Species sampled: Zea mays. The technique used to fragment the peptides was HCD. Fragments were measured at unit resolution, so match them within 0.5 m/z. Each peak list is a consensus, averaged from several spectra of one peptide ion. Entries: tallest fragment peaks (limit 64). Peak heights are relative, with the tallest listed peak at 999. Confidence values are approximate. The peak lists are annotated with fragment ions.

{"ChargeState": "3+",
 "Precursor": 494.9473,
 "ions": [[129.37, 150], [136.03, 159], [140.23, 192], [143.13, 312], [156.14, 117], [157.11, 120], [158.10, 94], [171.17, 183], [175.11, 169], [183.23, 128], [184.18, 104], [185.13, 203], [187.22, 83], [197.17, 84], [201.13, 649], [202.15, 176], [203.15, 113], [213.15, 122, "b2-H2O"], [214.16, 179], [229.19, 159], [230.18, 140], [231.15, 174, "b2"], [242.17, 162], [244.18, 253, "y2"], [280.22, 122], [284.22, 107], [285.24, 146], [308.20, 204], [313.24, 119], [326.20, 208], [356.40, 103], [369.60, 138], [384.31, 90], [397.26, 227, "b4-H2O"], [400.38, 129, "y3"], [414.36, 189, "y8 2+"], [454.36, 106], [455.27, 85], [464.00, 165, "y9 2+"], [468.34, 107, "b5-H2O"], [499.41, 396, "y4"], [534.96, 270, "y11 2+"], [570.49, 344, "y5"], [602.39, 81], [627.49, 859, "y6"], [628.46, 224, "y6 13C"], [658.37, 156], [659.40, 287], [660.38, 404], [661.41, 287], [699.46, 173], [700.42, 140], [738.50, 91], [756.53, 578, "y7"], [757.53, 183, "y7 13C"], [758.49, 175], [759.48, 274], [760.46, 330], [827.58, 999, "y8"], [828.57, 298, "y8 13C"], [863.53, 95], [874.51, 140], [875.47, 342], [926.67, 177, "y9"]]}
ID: ETLAAAVAEGAVRPK (prob. 99%)
Modified residues: none
Calculated mass: 1481.8202 Da
Share of listed intensity explained: 41%
Backbone bonds with an ion: 10 of 14